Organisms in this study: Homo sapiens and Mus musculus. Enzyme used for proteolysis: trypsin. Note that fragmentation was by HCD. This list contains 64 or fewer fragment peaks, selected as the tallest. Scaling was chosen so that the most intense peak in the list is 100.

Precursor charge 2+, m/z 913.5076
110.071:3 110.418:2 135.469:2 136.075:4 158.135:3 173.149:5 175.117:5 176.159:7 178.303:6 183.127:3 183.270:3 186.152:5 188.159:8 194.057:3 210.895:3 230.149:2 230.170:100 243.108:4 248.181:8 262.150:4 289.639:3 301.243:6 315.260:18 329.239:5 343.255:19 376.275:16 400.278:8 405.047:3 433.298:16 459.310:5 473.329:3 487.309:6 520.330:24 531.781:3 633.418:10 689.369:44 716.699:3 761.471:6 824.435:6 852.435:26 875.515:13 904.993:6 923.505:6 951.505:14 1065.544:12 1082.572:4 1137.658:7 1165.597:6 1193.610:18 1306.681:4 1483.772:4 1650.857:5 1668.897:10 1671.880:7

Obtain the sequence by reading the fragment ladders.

The precursor is at m/z 913.5076, its charge is 2+, and its neutral mass is 1825.001 Da.

The y series is read from the C-terminus and starts from water plus a proton (19.018):
y1 376.275: +357.257 = K(+229.16)
y2 433.298: +57.023 = G
y3 520.330: +87.032 = S
y4 633.418: +113.088 = L/I
y5 761.471: +128.053 = Q
y6 875.515: +114.044 = N
y8 1137.658: +262.143 = a gap that fits V + Y (order open)
y? 1483.772: +346.114 = a gap that fits C(+57.02) + W (order open)
Delta (MH+ - last y): 342.24 = L/I with the terminal +229.16

b fragments, read from the N-terminus, starting with one proton (1.007):
b1 343.255: +342.248 = L/I with the terminal +229.16
b2 400.278: +57.023 = G
b3 487.309: +87.031 = S
b5 689.369: +202.060 = a gap that fits A + M, or D + S (order open)
b6 852.435: +163.066 = Y
b7 951.505: +99.070 = V
b8 1065.544: +114.039 = N
b9 1193.610: +128.066 = Q
b10 1306.681: +113.071 = L/I
The whole peptide (MH+ - H2O) lies 501.32 above the last b ion, matching residues not identified by this step

That gives [TMT6plex]-LGS<gap 202.060>YVNQLSGK[TMT6plex]; these steps do not settle the rest. Read L as L or I.

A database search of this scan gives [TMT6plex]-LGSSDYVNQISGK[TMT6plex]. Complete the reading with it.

- SD: calculated 202.059, observed 202.060
The peptide's calculated mass is 1824.999 Da.

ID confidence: firm
Fragment assignments:
tag ion: 230.170
b(5): 689.369
b(6): 852.435
y(3): 520.330
b(1): 343.255
b(9): 1193.610
a(1): 315.260
y(2): 433.298
y(1): 376.275
b(7): 951.505
y(6): 875.515
b(8): 1065.544
y(4): 633.418
b(2): 400.278
y(8): 1137.658
p-NH3²⁺: 904.993
a(7): 923.505
y(5): 761.471
a(6): 824.435
b(3): 487.309
a(3): 459.310
y(12): 1483.772
b(10): 1306.681
NQ internal: 243.108
Y immonium: 136.075